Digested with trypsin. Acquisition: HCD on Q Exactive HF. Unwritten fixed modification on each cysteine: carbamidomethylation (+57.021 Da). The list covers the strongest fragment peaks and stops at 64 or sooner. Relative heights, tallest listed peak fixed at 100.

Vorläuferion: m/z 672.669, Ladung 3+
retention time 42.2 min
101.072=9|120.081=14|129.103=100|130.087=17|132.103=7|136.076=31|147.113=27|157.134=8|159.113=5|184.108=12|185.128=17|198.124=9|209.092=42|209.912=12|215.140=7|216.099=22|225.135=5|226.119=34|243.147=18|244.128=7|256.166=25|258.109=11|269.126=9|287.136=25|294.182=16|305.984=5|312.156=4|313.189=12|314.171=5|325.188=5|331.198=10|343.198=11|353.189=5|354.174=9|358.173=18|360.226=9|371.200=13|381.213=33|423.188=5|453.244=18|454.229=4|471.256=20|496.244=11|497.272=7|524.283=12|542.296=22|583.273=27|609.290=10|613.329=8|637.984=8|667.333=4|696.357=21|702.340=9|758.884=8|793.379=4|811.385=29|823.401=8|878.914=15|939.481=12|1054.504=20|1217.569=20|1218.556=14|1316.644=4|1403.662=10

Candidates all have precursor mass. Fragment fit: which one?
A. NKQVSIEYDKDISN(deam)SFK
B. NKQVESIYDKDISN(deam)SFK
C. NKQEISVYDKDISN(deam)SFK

Final answer: C, NKQEISVYDKDISN(deam)SFK. Matches among the b and y ions: 14 for A, 14 for B and 19 for C.

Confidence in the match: confident, 99%
Fragment assignments:
Q immonium 101.072
F immonium 120.081
y1-18 129.103
y1-17 130.087
Y immonium 136.076
y1 147.113
b2-18 225.135
b2-17 226.119
b2 243.147
int. DK 244.128
int. QE 258.109
y2 294.182
b3-18 353.189
b3-17 354.174
b3 371.200
y3 381.213
y4 496.244
y5 583.273
y10^2 609.290
b5 613.329
y6 696.357
y12^2 702.340
y13^2 758.884
y7-18 793.379
y7 811.385
y14^2 823.401
y15-17^2 878.914
y8 939.481
y9 1054.504
y10 1217.569
y11 1316.644
y12 1403.662